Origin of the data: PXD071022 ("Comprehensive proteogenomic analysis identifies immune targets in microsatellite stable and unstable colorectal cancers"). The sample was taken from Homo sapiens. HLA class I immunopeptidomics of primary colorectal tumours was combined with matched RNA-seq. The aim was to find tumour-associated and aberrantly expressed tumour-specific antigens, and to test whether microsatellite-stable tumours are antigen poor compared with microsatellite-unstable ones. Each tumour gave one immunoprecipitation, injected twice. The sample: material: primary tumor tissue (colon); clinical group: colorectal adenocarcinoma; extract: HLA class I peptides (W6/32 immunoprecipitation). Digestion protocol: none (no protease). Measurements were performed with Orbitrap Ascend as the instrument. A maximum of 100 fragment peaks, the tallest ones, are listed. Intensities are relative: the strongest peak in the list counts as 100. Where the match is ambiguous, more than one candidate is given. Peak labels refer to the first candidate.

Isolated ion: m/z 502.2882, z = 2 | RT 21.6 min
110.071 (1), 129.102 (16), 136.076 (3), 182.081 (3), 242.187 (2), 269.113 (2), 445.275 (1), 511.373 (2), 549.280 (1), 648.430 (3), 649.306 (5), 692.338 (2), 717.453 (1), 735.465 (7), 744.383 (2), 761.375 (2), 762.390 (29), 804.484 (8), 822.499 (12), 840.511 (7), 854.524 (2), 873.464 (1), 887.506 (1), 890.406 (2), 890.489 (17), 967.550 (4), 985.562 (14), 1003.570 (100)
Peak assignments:
182.08 y1
269.11 y2
649.31 y5
762.39 y6
890.49 y7
242.19 b2
511.37 b4
648.43 b5
735.47 b6
822.50 b7
744.38 y6-H2O
873.46 y7-NH3
717.45 b6-H2O
804.48 b7-H2O
1003.57 precursor
110.07 immonium H
136.08 immonium Y
Proposed peptide: LKIRHSSY (99%)
Modifications: none; Calculated mass: 1002.5611 Da; Matched intensity: 79%; Protein's organism: Homo sapiens